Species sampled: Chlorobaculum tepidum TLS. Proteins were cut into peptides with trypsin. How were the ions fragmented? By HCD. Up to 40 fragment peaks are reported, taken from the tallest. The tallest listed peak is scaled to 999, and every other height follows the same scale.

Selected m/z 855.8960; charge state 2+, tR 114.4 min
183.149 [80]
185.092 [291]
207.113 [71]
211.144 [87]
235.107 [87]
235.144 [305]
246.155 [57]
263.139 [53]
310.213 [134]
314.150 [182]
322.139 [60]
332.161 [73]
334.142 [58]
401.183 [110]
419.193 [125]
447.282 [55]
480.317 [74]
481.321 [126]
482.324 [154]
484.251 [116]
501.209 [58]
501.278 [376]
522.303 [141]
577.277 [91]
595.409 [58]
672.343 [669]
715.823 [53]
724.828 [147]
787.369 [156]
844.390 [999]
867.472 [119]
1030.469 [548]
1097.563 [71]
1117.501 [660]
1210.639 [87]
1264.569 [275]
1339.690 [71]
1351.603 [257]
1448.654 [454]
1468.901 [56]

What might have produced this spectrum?
YVPSFSWGDGNPGTAR (confidence 0.99)

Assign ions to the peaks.
| m/z | ion |
|---|---|
| 185.092 | int. PS |
| 207.113 | int. SF-CO |
| 235.107 | int. SF |
| 235.144 | a2 |
| 246.155 | y2 |
| 263.139 | b2 |
| 314.150 | int. PSF-H2O |
| 322.139 | int. SFS |
| 332.161 | int. PSF |
| 419.193 | int. PSFS |
| 484.251 | y5-NH3 |
| 501.278 | y5 |
| 672.343 | y7 |
| 715.823 | y14-H2O 2+ |
| 724.828 | y14 2+ |
| 787.369 | y8 |
| 844.390 | y9 |
| 1030.469 | y10 |
| 1117.501 | y11 |
| 1264.569 | y12 |
| 1351.603 | y13 |
| 1448.654 | y14 |

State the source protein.
Transferase (CT1566, Q8KC60), residues 359 to 374.

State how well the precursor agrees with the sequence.
A theoretical m/z of 855.8972 puts the error at -1.4 ppm.